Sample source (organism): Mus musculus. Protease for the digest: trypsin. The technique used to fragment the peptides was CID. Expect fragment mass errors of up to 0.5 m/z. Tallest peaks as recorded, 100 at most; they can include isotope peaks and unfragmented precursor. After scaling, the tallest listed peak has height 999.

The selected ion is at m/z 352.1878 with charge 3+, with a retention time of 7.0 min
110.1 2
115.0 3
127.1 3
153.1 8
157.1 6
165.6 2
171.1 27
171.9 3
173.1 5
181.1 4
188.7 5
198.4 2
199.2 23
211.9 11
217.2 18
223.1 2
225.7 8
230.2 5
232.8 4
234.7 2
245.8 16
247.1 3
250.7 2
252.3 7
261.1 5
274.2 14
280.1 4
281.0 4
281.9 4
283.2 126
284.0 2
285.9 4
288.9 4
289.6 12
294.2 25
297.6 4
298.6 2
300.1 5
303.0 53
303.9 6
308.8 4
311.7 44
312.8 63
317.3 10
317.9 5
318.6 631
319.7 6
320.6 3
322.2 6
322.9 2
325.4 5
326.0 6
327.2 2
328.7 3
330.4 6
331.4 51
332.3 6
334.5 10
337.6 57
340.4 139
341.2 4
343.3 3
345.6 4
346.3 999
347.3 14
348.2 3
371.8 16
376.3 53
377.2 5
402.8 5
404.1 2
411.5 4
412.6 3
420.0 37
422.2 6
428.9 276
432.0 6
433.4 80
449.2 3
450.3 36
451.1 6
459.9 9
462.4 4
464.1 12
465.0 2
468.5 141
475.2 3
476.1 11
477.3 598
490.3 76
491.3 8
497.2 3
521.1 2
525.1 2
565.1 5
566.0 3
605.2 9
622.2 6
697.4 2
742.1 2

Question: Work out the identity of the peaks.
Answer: 171.1 [a2], 199.2 [b2], 283.2 [b5^2+], 294.2 [y4-H2O^2+], 311.7 [b6^2+], 318.6 [y7^3+], 331.4 [b7-H2O^2+], 340.4 [b7^2+], 346.3 [parent-H2O^3+], 376.3 [y1], 377.2 [y1 isotope], 428.9 [y6^2+], 433.4 [y2], 450.3 [b4], 451.1 [b4 isotope], 468.5 [y7-H2O^2+], 477.3 [y7^2+], 490.3 [y3], 491.3 [y3 isotope]

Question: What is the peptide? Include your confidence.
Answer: TPNHDGGK(+229.16)
Conf.: confident, 99%
Also possible: nothing close

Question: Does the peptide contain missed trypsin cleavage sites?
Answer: Zero missed sites.

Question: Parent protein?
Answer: Neural cell adhesion molecule 1 (Ncam1, P13595), residues 788 to 795.

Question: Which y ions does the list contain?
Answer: y1, y2, y3, y6 and y7.

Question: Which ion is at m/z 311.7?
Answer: It is b6^2+ at m/z 311.7: the first 6 residues (TPNHDG), charge 2+.